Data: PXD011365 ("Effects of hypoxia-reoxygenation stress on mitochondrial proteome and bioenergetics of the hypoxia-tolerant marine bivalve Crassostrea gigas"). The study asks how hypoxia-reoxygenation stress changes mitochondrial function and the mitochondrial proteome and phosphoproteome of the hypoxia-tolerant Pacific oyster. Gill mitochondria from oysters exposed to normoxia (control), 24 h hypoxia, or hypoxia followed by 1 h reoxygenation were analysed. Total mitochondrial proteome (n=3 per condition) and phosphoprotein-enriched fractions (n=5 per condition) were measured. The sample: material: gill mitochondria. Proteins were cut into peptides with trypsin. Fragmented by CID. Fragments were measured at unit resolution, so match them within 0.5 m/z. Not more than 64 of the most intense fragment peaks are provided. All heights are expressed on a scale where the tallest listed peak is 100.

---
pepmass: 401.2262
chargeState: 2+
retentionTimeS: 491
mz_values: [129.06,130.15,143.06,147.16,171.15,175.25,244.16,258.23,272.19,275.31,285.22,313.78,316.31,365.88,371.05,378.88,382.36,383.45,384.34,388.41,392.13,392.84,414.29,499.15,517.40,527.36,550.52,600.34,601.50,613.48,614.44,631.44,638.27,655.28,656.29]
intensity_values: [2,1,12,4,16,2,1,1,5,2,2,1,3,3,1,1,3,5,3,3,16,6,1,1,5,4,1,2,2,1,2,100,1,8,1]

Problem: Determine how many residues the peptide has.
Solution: Length: 7 residues.

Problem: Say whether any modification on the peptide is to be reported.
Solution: No.

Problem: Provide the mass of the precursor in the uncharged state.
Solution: By the relation M = (m/z − 1.00728) × 2, M is 800.438 Da.

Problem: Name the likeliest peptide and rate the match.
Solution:
- AVNELQK	99%

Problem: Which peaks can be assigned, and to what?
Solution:
y1: 147.16
y2: 275.31
y3: 388.41
y4: 517.40
y5: 631.44
y5++: 316.31
y6++: 365.88
b2: 171.15
b4: 414.29
b5: 527.36
b6: 655.28
a2: 143.06
precursor-H2O++: 392.13
b6 isotope: 656.29

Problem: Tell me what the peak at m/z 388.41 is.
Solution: The ion y3 gives the peak at m/z 388.41; it corresponds to the last 3 residues (LQK), charge 1+.

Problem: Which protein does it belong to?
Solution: Non-neuronal cytoplasmic intermediate filament protein (CGI_10010873, K1PBC0), residues 283 to 289; number of other genes with the same peptide: 8.

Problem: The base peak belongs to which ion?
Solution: Ion: y5. m/z: 631.44. Corresponds to the last 5 residues (NELQK), charge 1+.

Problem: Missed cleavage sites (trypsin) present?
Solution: Zero.